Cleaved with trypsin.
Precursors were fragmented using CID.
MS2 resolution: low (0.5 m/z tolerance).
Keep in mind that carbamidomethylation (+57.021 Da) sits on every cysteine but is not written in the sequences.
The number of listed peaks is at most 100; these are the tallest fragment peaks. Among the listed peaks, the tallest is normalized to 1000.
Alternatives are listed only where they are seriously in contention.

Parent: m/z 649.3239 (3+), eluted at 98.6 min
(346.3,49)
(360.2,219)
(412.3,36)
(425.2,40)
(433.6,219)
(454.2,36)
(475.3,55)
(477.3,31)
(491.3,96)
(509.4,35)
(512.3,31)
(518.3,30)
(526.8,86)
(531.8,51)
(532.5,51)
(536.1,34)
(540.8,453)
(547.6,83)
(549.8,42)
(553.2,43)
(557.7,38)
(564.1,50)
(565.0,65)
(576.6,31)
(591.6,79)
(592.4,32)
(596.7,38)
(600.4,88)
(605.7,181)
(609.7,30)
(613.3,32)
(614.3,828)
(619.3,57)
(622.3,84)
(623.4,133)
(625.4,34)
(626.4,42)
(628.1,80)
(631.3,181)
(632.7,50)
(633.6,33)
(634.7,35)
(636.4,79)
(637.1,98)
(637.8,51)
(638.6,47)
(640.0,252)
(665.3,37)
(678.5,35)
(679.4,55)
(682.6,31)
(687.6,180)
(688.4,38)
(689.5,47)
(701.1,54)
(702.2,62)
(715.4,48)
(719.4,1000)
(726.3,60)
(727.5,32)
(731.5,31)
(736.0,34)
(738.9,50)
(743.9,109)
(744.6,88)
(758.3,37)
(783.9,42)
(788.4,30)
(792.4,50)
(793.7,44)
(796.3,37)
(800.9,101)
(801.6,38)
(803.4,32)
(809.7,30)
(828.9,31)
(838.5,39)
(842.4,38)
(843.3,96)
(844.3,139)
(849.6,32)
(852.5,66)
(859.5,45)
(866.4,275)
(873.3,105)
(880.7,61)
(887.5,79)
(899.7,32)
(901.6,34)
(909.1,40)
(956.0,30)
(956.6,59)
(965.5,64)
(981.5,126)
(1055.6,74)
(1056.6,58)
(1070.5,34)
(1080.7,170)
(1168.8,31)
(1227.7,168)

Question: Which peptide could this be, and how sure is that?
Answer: RQQIYYEVFPFEGNR (confidence 0.99)

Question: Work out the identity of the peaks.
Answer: 346.3 = y3 | 475.3 = y4 | 622.3 = y5 | 719.4 = y6 | 360.2 = y6²⁺ | 866.4 = y7 | 433.6 = y7²⁺ | 965.5 = y8 | 547.6 = y9²⁺ | 689.5 = b5 | 852.5 = b6 | 981.5 = b7 | 491.3 = b7²⁺ | 1080.7 = b8 | 540.8 = b8²⁺ | 1227.7 = b9 | 614.3 = b9²⁺ | 800.9 = b12²⁺

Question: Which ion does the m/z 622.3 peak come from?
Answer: The peak at m/z 622.3 belongs to y5, i.e. the last 5 residues (FEGNR), charge 1+.

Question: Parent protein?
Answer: Haloacid dehalogenase-like hydrolase (NWMN_2054, A0A0H3K9Q4), residues 98 to 112.

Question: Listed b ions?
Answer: b5, b6, b7, b8, b9 and b12.